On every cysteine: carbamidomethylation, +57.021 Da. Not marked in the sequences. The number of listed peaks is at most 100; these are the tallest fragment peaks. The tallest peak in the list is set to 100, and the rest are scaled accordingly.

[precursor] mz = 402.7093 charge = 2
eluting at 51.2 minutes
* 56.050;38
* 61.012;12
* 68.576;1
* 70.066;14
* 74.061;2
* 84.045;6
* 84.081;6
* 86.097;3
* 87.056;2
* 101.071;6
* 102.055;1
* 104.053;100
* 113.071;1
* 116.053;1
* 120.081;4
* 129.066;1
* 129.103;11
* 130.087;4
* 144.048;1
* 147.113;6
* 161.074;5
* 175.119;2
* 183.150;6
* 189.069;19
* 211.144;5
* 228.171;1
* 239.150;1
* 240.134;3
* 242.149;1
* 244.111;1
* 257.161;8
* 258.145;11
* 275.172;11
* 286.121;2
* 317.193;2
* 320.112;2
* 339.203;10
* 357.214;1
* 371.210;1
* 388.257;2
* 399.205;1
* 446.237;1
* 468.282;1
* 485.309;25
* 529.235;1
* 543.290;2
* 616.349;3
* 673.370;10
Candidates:
#1 MGMPIQK [0.99]
Precursor error: +0.8 ppm | Explained intensity: 77% | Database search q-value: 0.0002 | Species: Leishmania tarentolae | Residues the ladder does not order: none
Identified fragments: 70.07 imm(P) | 84.05 imm(Q-17) | 84.08 imm(K-17) | 86.10 imm(L/I) | 101.07 imm(Q) | 104.05 imm(M) | 129.10 y1-18 | 130.09 y1-17 | 147.11 y1 | 161.07 a2 | 183.15 internal-PI-28 | 189.07 b2 | 211.14 internal-PI | 242.15 internal-IQ | 257.16 y2-18 | 258.15 y2-17 | 275.17 y2 | 286.12 internal-GMP | 320.11 b3 | 339.20 internal-PIQ | 388.26 y3 | 399.21 internal-GMPI | 468.28 y4-17 | 485.31 y4 | 616.35 y5 | 673.37 y6

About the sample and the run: Organisms in this study: Leishmania tarentolae and Trypanosoma cruzi cruzi. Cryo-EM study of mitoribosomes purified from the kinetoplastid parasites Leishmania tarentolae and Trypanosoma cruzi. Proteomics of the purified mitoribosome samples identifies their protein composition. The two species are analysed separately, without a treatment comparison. Protein digestion was performed with trypsin. Recorded on Q Exactive.